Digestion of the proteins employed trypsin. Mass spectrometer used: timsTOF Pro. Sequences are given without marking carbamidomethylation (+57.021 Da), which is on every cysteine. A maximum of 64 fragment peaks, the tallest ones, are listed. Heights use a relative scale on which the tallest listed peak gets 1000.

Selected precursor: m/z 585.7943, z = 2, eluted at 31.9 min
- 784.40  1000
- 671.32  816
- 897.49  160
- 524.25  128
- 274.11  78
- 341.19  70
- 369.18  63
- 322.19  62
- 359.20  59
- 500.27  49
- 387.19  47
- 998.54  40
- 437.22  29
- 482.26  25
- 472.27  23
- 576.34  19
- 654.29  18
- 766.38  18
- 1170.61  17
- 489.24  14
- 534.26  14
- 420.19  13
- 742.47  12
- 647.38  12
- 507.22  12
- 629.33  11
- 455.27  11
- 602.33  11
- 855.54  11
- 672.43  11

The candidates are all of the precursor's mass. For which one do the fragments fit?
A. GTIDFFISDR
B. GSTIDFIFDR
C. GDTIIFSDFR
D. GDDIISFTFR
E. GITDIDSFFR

Which one? C, GDTIIFSDFR.

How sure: very strong
Labelled peaks: 274.11 b3, 322.19 y2, 359.20 a4, 369.18 b4-H2O, 387.19 b4, 420.19 y3-NH3, 437.22 y3, 482.26 b5-H2O, 500.27 b5, 507.22 y4-NH3, 524.25 y4, 629.33 b6-H2O, 654.29 y5-NH3, 671.32 y5, 784.40 y6, 897.49 y7, 998.54 y8